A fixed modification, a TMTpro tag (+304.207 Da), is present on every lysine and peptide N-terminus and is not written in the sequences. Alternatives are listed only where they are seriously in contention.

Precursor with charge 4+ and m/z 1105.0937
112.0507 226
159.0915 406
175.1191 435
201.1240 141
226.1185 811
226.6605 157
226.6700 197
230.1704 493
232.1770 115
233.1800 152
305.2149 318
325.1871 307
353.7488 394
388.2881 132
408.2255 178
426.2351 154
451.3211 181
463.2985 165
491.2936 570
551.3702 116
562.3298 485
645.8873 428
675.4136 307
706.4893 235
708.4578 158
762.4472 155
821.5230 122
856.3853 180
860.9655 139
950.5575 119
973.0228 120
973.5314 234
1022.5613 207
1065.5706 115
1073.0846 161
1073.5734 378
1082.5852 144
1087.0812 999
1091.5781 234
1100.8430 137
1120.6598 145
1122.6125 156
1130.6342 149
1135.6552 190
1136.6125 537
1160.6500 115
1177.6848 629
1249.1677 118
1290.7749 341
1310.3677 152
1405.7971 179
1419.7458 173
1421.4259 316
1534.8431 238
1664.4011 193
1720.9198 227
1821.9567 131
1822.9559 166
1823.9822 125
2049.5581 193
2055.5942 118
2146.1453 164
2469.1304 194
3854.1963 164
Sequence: WALSQSNPSALRETVVEVPQVTWEDIGGLEDVKR
How sure: firm, 99%
Chemical formula: C184[13C]14H316N48[15N]4O61 | Calculated mass: 4416.3575 Da | Precursor error: -2.7 ppm | Bond coverage: 21 of 33 | Source protein: Transitional endoplasmic reticulum ATPase (VCP, P55072)
Fragment annotation: 159.0915 imm(W), 175.1191 y1, 201.1240 LS internal, 226.1185 PQ internal, 305.2149 intact tag, 325.1871 VPQ internal, 353.7488 y3²⁺, 426.2351 PQVT internal, 463.2985 a1, 491.2936 b1, 562.3298 b2, 645.8873 y9²⁺, 675.4136 b3, 706.4893 y3, 762.4472 b4, 821.5230 y4, 860.9655 y12²⁺, 950.5575 y5, 973.0228 b15²⁺, 973.5314 b15²⁺ 13C, 1022.5613 b16²⁺, 1073.5734 y16²⁺, 1087.0812 b17²⁺, 1091.5781 b7, 1100.8430 parent-NH3⁴⁺, 1120.6598 y7, 1136.6125 b18²⁺, 1160.6500 y8-NH3, 1177.6848 y8, 1249.1677 b20²⁺, 1290.7749 y9, 1405.7971 y10, 1534.8431 y11, 1720.9198 y12, 1821.9567 y13, 1822.9559 y13 13C, 2146.1453 y16

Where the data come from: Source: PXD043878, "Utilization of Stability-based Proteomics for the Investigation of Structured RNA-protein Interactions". Organism: Homo sapiens. Digest: trypsin. Acquisition details: instrument Orbitrap Exploris 480, fragmentation HCD.